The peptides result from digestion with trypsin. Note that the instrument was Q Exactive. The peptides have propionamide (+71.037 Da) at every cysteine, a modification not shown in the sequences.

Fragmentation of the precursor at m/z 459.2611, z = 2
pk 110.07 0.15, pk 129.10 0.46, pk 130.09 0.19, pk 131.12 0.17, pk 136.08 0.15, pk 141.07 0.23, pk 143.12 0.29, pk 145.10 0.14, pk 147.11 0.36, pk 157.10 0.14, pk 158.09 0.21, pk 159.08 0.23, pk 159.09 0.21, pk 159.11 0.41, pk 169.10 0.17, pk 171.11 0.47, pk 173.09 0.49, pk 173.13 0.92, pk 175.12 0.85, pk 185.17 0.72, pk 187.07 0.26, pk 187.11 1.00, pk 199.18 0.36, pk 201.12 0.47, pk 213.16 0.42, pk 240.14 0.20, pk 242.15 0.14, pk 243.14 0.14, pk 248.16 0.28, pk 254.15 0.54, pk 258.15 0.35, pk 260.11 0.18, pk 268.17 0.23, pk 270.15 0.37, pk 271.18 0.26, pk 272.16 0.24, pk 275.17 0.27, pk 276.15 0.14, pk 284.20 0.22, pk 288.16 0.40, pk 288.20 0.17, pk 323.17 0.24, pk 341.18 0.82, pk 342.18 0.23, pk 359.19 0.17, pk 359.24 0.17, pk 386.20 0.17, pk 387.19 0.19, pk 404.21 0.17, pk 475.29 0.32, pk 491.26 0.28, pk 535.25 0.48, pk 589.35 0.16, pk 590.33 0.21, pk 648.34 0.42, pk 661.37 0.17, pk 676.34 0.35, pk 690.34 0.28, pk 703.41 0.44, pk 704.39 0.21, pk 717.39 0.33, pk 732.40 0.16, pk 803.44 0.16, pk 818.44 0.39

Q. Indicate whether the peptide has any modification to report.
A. No modifications to list.

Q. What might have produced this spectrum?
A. VGIIMQEK (confidence 99%)

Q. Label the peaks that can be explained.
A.
| m/z | ion |
|---|---|
| 147.11 | y1 |
| 276.15 | y2 |
| 404.21 | y3 |
| 535.25 | y4 |
| 648.34 | y5 |
| 818.44 | y7 |
| 157.10 | b2 |
| 130.09 | y1-NH3 |
| 258.15 | y2-H2O |
| 386.20 | y3-H2O |
| 387.19 | y3-NH3 |
| 129.10 | a2 |

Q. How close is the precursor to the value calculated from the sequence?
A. We calculate m/z 459.2599, so the error is +2.7 ppm.

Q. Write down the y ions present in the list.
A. y1, y2, y3, y4, y5 and y7.

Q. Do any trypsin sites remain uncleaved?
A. Zero.

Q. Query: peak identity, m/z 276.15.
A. mz=276.15; ion=y2; description=the last 2 residues (EK), charge 1+